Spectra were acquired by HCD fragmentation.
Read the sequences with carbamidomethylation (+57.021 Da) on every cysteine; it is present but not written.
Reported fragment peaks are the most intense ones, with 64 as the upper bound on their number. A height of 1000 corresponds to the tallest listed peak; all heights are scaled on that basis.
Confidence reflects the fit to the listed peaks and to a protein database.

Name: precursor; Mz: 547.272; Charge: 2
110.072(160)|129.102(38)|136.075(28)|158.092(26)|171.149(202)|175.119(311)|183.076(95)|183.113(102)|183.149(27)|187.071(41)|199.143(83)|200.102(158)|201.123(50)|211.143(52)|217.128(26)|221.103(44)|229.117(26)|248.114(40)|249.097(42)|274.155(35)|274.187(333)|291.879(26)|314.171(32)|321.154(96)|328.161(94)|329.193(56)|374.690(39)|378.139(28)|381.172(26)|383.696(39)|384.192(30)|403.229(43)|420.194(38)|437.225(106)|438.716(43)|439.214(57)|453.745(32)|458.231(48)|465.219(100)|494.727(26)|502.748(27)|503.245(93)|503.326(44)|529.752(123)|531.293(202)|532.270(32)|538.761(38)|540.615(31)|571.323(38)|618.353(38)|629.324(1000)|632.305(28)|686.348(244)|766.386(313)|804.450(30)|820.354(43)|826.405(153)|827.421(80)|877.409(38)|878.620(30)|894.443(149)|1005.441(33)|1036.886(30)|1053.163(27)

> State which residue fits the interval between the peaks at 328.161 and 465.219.
The spacing comes out at 137.058. That corresponds to histidine (H), residue mass 137.059.

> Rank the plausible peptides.
1) AQQHPEEVR (confident)

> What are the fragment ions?
Imm-H (110.07), y(1)-NH3 (158.09), y(1) (175.12), b(2)-NH3 (183.08), b(2) (200.10), internal EV-CO (201.12), internal EV (229.12), y(2) (274.19), b(3) (328.16), y(6)-H2O 2+ (374.69), y(6) 2+ (383.70), y(3) (403.23), a(4) (437.23), y(7)-H2O 2+ (438.72), y(7)-NH3 2+ (439.21), b(4) (465.22), y(8)-H2O 2+ (502.75), y(8)-NH3 2+ (503.25), y(4) (532.27), parent-NH3 2+ (538.76), y(5) (629.32), y(6) (766.39), b(7) (820.35), y(7)-NH3 (877.41), y(7) (894.44)